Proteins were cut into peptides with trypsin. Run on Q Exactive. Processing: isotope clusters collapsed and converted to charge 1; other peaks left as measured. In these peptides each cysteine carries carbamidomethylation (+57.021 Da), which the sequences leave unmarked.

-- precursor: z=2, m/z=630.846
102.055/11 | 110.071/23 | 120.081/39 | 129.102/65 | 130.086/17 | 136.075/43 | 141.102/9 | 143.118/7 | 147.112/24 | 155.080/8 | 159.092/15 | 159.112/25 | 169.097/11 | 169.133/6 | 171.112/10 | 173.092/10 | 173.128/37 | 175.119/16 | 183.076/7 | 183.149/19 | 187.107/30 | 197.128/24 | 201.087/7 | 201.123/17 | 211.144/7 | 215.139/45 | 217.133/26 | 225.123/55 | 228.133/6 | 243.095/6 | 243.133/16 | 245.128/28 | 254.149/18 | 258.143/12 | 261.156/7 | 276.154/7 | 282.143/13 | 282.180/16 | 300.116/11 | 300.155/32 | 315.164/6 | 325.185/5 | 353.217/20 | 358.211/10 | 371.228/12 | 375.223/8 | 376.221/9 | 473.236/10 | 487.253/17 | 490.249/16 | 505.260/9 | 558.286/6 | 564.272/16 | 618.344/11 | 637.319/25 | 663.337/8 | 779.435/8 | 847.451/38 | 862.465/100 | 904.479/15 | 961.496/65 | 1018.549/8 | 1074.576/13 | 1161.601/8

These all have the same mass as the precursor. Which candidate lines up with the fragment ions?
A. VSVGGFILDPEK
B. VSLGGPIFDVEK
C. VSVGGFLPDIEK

Choose B, VSLGGPIFDVEK. Ion matches (b and y): 5 for A, 11 for B and 5 for C.

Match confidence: 99%
Fragment matches: 147.11: y(1) | 276.15: y(2) | 375.22: y(3) | 490.25: y(4) | 637.32: y(5) | 847.45: y(7) | 904.48: y(8) | 961.50: y(9) | 1074.58: y(10) | 1161.60: y(11) | 187.11: b(2) | 129.10: y(1)-H2O | 130.09: y(1)-NH3 | 258.14: y(2)-H2O | 169.10: b(2)-H2O | 282.18: b(3)-H2O | 159.11: a(2) | 228.13: internal LGG | 315.16: internal SLGG | 325.19: internal LGGP | 358.21: internal PIF | 473.24: internal PIFD | 102.06: imm(E) | 120.08: imm(F)